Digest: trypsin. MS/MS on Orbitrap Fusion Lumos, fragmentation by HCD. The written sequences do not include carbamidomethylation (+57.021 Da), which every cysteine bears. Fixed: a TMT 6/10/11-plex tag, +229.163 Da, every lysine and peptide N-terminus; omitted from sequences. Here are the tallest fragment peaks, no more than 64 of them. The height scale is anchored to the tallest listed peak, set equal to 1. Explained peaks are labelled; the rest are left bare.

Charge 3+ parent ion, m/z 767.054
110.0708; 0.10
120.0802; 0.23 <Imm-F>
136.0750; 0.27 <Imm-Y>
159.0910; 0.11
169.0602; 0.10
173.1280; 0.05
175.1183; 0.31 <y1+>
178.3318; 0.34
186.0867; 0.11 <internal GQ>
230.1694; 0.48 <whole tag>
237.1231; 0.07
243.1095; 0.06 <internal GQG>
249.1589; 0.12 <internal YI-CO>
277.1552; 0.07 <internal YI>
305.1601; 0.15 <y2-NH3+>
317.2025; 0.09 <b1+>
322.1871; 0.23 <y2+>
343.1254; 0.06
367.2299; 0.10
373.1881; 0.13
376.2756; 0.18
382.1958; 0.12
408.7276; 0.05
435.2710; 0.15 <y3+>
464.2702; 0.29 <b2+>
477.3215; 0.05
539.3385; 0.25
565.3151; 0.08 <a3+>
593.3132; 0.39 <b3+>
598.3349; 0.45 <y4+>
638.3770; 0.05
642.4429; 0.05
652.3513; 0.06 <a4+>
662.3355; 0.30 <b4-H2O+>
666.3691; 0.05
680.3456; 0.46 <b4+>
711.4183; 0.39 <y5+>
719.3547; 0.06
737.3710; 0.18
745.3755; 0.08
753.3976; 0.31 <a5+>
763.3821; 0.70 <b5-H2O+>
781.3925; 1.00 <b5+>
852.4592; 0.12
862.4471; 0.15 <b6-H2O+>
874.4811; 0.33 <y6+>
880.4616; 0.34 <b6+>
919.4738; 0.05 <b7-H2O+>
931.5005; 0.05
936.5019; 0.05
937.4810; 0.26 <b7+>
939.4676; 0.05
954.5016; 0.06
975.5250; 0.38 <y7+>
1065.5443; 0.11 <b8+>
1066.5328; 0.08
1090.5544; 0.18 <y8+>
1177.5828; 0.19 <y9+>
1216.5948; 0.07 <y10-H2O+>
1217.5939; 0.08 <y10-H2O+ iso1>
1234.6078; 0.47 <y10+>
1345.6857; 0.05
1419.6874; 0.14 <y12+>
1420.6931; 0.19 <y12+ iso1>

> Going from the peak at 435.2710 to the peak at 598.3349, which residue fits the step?
Difference 163.0639, in line with tyrosine (Y) (residue mass 163.0633).

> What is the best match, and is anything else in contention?
1) SFESTVGQGSDTYIYIFR - high, 99%

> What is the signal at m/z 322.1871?
That peak, m/z 322.1871, is y2+: the last 2 residues (FR), charge 1+.

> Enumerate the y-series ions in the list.
y1, y2, y3, y4, y5, y6, y7, y8, y9, y10 and y12.

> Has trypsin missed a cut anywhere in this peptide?
No missed sites.